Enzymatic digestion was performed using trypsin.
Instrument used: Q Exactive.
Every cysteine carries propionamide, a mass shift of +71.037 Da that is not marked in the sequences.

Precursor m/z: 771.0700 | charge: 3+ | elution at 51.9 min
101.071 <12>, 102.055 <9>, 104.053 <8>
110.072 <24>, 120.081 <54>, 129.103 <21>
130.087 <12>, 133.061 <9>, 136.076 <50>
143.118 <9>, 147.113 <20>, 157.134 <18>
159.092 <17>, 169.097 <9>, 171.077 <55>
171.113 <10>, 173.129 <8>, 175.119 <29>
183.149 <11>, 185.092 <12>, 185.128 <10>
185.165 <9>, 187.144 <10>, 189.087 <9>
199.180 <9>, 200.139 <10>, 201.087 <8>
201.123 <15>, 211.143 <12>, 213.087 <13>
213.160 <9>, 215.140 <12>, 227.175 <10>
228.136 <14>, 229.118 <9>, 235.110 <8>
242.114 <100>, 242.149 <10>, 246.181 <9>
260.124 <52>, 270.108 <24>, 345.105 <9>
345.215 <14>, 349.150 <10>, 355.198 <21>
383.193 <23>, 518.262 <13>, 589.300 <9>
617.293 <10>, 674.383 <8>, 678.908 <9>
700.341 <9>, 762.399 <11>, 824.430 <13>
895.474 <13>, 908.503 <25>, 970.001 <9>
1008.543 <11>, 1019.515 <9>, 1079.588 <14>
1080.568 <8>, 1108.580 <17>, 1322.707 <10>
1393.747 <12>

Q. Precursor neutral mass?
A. Mass (neutral) 2310.188 Da, computed as (m/z − 1.00728) × 3.

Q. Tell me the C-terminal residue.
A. Lysine, i.e. K.

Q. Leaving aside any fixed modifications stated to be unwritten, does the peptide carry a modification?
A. None to report.

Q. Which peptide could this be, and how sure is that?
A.
1) STAIPDGLYATLAEPHWLEVK [99%]

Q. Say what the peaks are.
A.
102.055	Imm-E
110.072	Imm-H
129.103	y1-H2O
130.087	y1-NH3
136.076	Imm-Y
143.118	internal GL-CO
147.113	y1
157.134	internal AI-CO
159.092	Imm-W
171.077	b2-H2O
171.113	internal GL
183.149	internal IP-CO
185.092	internal PD-CO
185.128	internal AI
187.144	internal TL-CO
189.087	b2
201.087	internal AE
201.123	internal EV-CO
211.143	internal IP
213.087	internal PD
215.140	internal TL
229.118	internal EV
242.114	b3-H2O
246.181	y2
260.124	b3
270.108	internal PDG
355.198	b4-H2O
383.193	internal IPDG
617.293	internal PDGLYA
674.383	y5
908.503	y7
970.001	y17(2+)
1108.580	y9
1322.707	y11
1393.747	y12

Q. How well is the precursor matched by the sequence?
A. The mass error is -0.6 ppm, as the calculated m/z is 771.0705.